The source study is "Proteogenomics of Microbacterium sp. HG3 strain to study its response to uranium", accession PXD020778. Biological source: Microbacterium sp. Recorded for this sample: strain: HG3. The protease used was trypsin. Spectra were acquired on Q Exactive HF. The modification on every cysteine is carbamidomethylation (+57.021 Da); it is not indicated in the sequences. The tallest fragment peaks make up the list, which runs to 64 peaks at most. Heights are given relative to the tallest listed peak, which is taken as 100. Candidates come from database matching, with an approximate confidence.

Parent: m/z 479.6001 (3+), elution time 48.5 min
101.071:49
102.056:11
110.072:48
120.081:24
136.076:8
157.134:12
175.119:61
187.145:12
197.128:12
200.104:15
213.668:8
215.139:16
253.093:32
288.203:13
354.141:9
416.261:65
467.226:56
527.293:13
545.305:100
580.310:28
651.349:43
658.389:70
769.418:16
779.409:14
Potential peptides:
* LTHDIAQLEQLR - likely
* ITHDIAQLEQLR - unlikely
Assignments (top candidate):
y1 175.119
y2 288.203
y3 416.261
y4 545.305
y5 658.389
b2 215.139
b4 467.226
b5 580.310
b6 651.349
b7 779.409
y4-H2O 527.293
y6-NH3 769.418
b2-H2O 197.128
a2 187.145
int(AQ) 200.104
int(HD) 253.093
int(THD) 354.141
Imm-Q 101.071
Imm-E 102.056
Imm-H 110.072